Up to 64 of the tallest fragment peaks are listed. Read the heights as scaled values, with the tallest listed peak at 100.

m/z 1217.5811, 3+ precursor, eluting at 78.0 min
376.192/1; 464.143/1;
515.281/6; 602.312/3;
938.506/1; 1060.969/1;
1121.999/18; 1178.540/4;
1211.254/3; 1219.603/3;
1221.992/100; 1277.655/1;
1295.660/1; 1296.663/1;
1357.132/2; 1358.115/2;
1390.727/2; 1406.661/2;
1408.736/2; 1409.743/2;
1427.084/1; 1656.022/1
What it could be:
1. YVSIFSAAVDELLPEPTEAFPDDDHDILM(ox)TQR: 0.60
Observed mass: 3649.721 Da
Peak assignments: 938.506 (b9) | 1121.999 (y19^2) | 1178.540 (y20^2) | 1277.655 (b12-H2O) | 1295.660 (b12) | 1296.663 (b12 isotope) | 1357.132 (y23^2) | 1390.727 (b13-H2O) | 1406.661 (y24^2) | 1408.736 (b13) | 1409.743 (b13 isotope)

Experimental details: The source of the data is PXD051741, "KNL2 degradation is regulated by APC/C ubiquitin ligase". Species of origin: Arabidopsis thaliana. Recorded for this sample: extract: IgG bead affinity purification, in-gel tryptic digest. Enzyme: trypsin. The mass spectrometer was maXis.